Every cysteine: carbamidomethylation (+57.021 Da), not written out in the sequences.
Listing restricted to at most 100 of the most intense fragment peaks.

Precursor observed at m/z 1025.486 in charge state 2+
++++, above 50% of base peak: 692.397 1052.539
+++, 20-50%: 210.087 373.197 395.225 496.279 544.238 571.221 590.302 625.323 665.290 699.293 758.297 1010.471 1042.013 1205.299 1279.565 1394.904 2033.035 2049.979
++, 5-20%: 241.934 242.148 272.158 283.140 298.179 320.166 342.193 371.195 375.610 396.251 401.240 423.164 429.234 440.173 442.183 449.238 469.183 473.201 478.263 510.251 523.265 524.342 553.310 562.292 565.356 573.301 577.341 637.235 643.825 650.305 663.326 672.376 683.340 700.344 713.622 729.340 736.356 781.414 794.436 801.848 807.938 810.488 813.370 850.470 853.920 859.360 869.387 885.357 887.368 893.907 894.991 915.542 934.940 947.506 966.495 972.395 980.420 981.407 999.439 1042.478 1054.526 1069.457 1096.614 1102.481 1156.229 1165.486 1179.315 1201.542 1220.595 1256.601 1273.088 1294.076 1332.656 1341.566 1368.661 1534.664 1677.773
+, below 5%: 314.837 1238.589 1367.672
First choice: IQMYFEWSDGTPVTFTK (very strong)
Theoretical neutral mass: 2048.9554 Da
Share of listed intensity explained: 26%
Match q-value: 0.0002
Species: Homo sapiens
Neutral mass: 2048.957 Da
Residues whose order the peaks leave open: I1-Q2, Y4-F5, S8-D9, G10-T11, P12-V13, F15-K17
Ion assignments:
| m/z | ion |
|---|---|
| 692.40 | y6 |
| 1052.54 | y10 |
| 496.28 | y4 |
| 373.20 | b3 |
| 571.22 | internal-MYFE |
| 395.23 | y3 |
| 442.18 | internal-MYF |
| 850.47 | y8 |
| 577.34 | y5-H2O |
| 449.24 | internal-VTFT |
| 242.15 | b2 |
| 478.26 | y4-H2O |
| 980.42 | b7-H2O |
| 1220.60 | y11-H2O |
| 298.18 | internal-TPV |
| 1341.57 | b11-NH3 |
| 981.41 | b7-NH3 |
| 1677.77 | y14 |
| 1238.59 | y11 |
| 1367.67 | y12 |

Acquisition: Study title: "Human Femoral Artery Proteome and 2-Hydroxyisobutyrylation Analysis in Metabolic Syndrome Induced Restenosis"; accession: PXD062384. Sample from Homo sapiens. The proteins had been digested by trypsin. Spectrometer: timsTOF Pro. Peaks come from MaxQuant's processed lists, in which most multiply charged fragments are given as 1+.